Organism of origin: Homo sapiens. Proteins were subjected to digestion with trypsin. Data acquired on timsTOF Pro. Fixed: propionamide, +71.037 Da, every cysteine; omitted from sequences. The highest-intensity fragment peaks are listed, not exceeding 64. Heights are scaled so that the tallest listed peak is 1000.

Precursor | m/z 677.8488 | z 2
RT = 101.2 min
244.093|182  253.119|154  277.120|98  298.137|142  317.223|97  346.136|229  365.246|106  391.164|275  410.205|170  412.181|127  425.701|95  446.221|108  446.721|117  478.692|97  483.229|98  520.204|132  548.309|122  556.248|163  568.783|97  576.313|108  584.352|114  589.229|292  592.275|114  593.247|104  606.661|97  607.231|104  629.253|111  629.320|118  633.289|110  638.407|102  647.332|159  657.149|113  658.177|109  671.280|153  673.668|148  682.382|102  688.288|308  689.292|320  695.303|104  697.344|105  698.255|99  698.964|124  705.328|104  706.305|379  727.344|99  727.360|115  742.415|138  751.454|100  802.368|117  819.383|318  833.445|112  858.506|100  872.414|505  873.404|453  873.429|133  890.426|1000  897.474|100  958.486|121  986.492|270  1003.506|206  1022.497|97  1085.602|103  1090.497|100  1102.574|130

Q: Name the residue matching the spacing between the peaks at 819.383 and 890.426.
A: The separation is 71.043, consistent with alanine (A) at residue mass 71.037.

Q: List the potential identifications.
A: NEFESVLALVAY 99%

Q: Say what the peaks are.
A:
253.119 → y2
244.093 → b2
391.164 → b3
520.204 → b4
607.231 → b5
706.305 → b6
819.383 → b7
890.426 → b8
1003.506 → b9
1102.574 → b10
589.229 → b5-H2O
688.288 → b6-H2O
802.368 → b7-NH3
872.414 → b8-H2O
873.404 → b8-NH3
986.492 → b9-NH3
277.120 → internal EF

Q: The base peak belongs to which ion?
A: m/z: 890.426 | Ion: b8 | Description: the first 8 residues (NEFESVLA), charge 1+

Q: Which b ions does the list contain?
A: b2, b3, b4, b5, b6, b7, b8, b9 and b10.

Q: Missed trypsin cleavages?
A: It has none.